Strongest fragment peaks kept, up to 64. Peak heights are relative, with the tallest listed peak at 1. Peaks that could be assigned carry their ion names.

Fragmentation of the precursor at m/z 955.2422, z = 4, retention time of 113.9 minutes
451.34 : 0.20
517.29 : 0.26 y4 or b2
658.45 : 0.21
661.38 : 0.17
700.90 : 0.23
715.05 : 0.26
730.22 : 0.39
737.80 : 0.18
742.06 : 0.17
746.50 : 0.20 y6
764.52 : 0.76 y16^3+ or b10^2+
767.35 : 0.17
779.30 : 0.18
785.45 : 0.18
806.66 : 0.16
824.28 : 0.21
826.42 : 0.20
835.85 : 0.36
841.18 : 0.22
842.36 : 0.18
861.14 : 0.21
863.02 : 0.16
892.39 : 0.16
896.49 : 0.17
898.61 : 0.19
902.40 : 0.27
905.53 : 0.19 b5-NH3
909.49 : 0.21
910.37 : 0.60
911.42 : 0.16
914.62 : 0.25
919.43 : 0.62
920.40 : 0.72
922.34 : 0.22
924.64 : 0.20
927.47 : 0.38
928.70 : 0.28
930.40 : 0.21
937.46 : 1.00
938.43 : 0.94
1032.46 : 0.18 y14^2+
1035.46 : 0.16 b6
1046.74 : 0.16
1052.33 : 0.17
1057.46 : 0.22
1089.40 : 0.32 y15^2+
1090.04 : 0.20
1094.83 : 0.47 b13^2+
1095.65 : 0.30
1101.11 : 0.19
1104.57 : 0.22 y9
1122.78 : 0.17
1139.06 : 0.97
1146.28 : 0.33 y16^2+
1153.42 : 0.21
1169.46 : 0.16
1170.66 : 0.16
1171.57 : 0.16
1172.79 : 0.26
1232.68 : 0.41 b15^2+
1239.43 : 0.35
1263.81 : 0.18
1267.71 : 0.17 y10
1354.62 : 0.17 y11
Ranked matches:
1) [TMTpro]-LVNQYLEC[Trioxidation]LVLDK[TMTpro]FESYNDETQLTQR 0.40
Neutral mass: 3816.940 Da

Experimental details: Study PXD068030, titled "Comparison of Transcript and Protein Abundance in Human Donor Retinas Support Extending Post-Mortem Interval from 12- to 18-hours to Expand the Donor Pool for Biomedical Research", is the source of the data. The origin of the sample is Homo sapiens. Experimental condition: material: retina (macular punch inferior to fovea); mixed in multiplex: post-mortem interval 12 h and 18 h, 7 donors; fraction: high pH fraction 30% acetonitrile. Enzymatic digestion was performed using trypsin. Instrument: Orbitrap Eclipse, CID. Fragment masses are of low resolution, good to about 0.5 m/z.